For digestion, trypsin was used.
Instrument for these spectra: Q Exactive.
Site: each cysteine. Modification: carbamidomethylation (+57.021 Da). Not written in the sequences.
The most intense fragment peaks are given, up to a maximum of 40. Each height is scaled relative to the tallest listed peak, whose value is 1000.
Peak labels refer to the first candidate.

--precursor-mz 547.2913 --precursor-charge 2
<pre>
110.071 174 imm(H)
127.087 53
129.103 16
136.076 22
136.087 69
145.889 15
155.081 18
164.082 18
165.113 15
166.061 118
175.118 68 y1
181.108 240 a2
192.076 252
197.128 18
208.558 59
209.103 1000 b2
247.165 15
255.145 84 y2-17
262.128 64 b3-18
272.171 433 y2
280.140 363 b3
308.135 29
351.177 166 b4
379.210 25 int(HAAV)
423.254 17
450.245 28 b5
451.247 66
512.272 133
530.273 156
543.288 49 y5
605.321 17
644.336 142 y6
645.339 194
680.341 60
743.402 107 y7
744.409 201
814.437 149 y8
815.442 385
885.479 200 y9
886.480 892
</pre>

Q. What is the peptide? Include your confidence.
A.
1. AHAAVTAAEPR	high